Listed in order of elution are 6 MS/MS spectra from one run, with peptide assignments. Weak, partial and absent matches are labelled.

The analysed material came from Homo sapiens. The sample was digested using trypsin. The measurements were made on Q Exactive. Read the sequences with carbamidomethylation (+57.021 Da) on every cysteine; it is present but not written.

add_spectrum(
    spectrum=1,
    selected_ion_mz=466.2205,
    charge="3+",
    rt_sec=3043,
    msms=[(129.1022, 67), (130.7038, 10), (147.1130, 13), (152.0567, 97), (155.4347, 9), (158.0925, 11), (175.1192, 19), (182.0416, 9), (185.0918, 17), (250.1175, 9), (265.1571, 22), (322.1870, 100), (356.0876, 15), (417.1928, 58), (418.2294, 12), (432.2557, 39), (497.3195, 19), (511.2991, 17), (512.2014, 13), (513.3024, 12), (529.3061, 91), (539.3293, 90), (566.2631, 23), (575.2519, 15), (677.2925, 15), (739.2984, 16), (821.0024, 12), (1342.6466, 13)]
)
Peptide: KSS[Phospho]LENEPSLGR [weak, 55%]; KS[Phospho]SLENEPSLGR [very weak, 30%]
The site of the modification is ambiguous.
Peak annotations, taking the likeliest candidate: 158.0925 = y1-NH3; 175.1192 = y1; 265.1571 = y5²⁺; 432.2557 = y4; 511.2991 = y5-H2O; 529.3061 = y5; 739.2984 = b6

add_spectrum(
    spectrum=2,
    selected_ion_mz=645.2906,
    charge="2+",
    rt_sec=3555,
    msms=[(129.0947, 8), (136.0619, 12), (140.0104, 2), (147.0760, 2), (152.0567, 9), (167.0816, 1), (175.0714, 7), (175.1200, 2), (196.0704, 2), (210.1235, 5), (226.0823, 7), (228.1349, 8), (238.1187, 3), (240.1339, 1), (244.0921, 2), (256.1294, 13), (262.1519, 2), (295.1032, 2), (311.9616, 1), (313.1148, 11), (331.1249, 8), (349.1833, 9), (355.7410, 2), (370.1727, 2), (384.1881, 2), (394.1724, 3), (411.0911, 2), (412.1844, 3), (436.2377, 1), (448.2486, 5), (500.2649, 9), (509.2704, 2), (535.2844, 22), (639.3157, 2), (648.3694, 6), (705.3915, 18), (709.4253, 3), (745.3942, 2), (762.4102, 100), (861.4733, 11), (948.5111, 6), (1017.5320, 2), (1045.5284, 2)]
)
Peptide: SSS[Phospho]SVGGLSVSSR [strong, 95%]
Mods: phosphorylation on S3
Peak annotations: 147.0760 = a2; 175.0714 = b2; 175.1200 = y1; 228.1349 = internal GGL; 244.0921 = b3-H3PO4; 262.1519 = y2; 331.1249 = b4-H3PO4; 349.1833 = y3; 411.0911 = b4-H2O; 448.2486 = y4; 509.2704 = y11-H3PO4²⁺; 535.2844 = y5; 648.3694 = y6; 705.3915 = y7; 745.3942 = y8-NH3; 762.4102 = y8; 861.4733 = y9; 948.5111 = y10; 1017.5320 = y11-H3PO4

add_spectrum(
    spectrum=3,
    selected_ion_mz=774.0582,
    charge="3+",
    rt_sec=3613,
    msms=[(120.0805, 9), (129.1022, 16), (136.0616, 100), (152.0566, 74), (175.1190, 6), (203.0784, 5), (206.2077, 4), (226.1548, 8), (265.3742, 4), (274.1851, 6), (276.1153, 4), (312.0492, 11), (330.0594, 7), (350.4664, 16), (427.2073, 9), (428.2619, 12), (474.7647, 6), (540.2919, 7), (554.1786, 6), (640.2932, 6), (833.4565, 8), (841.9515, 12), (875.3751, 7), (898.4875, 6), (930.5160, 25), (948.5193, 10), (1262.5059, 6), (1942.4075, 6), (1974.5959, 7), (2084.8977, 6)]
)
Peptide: FAAHIS[Phospho]PAQGSPKPPPAASPGVR [weak, 45%]; FAAHISPAQGSPKPPPAAS[Phospho]PGVR [very weak, 25%]; FAAHISPAQGS[Phospho]PKPPPAASPGVR [very weak, 20%]
The site of the modification is ambiguous.
Peak annotations, taking the likeliest candidate: 120.0805 = imm F; 175.1190 = y1; 274.1851 = y2; 427.2073 = b4; 428.2619 = y4; 474.7647 = y10²⁺; 540.2919 = b5; 833.4565 = y9-H2O; 841.9515 = y18-H3PO4²⁺; 875.3751 = b8; 898.4875 = y19-H3PO4²⁺; 930.5160 = y10-H2O; 948.5193 = y10

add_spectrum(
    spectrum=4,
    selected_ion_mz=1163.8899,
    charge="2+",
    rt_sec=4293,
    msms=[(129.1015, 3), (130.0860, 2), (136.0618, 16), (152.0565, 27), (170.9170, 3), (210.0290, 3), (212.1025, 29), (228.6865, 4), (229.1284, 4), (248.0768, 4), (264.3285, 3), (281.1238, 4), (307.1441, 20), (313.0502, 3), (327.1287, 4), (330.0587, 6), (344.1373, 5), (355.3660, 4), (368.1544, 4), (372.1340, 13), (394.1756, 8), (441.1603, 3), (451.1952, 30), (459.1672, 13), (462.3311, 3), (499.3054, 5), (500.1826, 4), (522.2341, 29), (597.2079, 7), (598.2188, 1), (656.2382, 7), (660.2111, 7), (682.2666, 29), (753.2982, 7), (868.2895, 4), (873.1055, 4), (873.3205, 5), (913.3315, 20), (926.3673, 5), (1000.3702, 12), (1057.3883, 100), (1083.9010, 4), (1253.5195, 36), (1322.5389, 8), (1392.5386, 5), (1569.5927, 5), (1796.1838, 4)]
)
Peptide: [Acetyl]-MDPNCSCS[Phospho]PVGSCACAGSCK [strong, 90%]; [Acetyl]-MDPNCS[Phospho]CSPVGSCACAGSCK [very weak, 10%]
The site of the modification is ambiguous.
Mods: acetylation on the N-terminus and phosphorylation on S8
Peak annotations, taking the likeliest candidate: 129.1015 = y1-H2O; 130.0860 = y1-NH3; 212.1025 = internal PN; 307.1441 = y2; 327.1287 = internal DPN; 372.1340 = internal PNC; 394.1756 = y3; 451.1952 = y4; 459.1672 = internal PNCS; 500.1826 = b4; 522.2341 = y5; 660.2111 = b5; 682.2666 = y6; 753.2982 = y7; 913.3315 = y8; 1000.3702 = y9; 1057.3883 = y10; 1253.5195 = y12; 1322.5389 = y13-H3PO4; 1569.5927 = y15-H3PO4

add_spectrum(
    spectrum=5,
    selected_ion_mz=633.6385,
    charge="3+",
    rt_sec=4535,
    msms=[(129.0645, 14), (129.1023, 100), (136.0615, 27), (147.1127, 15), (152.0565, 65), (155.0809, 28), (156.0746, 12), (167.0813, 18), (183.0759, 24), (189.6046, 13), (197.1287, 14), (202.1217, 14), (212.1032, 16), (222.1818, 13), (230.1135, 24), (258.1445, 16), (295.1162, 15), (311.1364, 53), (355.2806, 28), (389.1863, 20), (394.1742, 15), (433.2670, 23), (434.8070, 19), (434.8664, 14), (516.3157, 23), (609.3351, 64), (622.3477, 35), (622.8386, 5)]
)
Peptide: [Gln->pyro-Glu]-QAQTQTS[Phospho]PEHLVLQQK [moderate, 70%]; [Gln->pyro-Glu]-QAQTQT[Phospho]SPEHLVLQQK [very weak, 10%]; [Gln->pyro-Glu]-QAQT[Phospho]QTSPEHLVLQQK [very weak, 5%]
The site of the modification is ambiguous.
Peak annotations, taking the likeliest candidate: 129.1023 = y1-H2O; 147.1127 = y1; 155.0809 = a2; 183.0759 = b2; 202.1217 = y3²⁺; 258.1445 = y2-NH3; 311.1364 = b3; 394.1742 = b4-H2O; 433.2670 = y7²⁺; 516.3157 = y4

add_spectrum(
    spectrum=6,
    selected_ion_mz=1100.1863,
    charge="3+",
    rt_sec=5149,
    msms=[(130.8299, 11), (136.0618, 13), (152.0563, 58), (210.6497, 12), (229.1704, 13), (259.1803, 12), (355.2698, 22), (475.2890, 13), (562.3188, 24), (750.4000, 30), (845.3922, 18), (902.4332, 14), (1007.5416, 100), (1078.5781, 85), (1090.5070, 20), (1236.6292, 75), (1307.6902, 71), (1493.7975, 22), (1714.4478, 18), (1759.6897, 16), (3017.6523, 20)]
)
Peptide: NQENVSHLSVSSAS[Phospho]PTSSVASAAGSITSSSLQK [weak, 40%]; NQENVSHLS[Phospho]VSSASPTSSVASAAGSITSSSLQK [very weak, 10%]; NQENVS[Phospho]HLSVSSASPTSSVASAAGSITSSSLQK [very weak, 10%]; NQENVSHLSVS[Phospho]SASPTSSVASAAGSITSSSLQK [very weak, 10%]; other [very weak, 30%]
The site of the modification is ambiguous.
Peak annotations, taking the likeliest candidate: 475.2890 = y4; 562.3188 = y5; 750.4000 = y7; 1007.5416 = y10; 1078.5781 = y11; 1236.6292 = y13; 1307.6902 = y14; 1493.7975 = y16